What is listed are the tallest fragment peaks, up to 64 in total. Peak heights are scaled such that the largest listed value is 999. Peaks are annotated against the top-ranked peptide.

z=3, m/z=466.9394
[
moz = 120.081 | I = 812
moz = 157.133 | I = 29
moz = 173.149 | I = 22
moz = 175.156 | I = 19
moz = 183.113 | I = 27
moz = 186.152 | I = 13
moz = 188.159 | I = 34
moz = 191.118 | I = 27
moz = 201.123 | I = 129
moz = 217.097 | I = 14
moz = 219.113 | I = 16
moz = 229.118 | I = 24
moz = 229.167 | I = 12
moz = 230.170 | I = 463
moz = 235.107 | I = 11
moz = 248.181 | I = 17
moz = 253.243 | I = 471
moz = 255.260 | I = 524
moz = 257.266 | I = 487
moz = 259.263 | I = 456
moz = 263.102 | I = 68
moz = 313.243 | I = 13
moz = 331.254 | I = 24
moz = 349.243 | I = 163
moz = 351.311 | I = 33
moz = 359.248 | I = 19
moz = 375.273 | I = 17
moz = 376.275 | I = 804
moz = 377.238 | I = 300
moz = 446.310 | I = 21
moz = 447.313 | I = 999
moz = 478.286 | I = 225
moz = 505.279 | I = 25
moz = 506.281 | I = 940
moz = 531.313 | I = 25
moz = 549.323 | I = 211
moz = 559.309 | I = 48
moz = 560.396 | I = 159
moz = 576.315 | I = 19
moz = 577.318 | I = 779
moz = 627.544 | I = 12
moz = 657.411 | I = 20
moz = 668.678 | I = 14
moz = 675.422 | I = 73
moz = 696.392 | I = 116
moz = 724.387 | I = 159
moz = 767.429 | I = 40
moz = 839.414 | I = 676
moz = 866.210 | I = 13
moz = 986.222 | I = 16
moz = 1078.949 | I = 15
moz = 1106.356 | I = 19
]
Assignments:
* 376.275 = y1
* 447.313 = y2
* 560.396 = y3
* 675.422 = y4
* 377.238 = b1
* 506.281 = b2
* 577.318 = b3
* 724.387 = b4
* 839.414 = b5
* 359.248 = y1-NH3
* 657.411 = y4-H2O
* 559.309 = b3-H2O
* 349.243 = a1
* 478.286 = a2
* 549.323 = a3
* 696.392 = a4
* 191.118 = AF-CO internal
* 201.123 = DL-CO internal
* 219.113 = AF internal
* 229.118 = DL internal
* 235.107 = FD-CO internal
* 263.102 = FD internal
* 120.081 = immonium F
* 230.170 = tag ion
Top hit: (tmt)-FEAFDLAK(tmt)
Probability correct: 99%
Mods: a TMT 6/10/11-plex tag on the N-terminus and a TMT 6/10/11-plex tag on K8 | Monoisotopic mass: 1397.7960 Da | Matched intensity: 75% | Bond coverage: 7 of 7 | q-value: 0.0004

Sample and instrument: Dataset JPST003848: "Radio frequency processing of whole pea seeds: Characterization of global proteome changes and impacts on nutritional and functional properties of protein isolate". The sample material stems from Lathyrus oleraceus subsp. oleraceus. Recorded for this sample: material: seed protein isolate. Protease for the digest: trypsin. Data were collected on Q Exactive.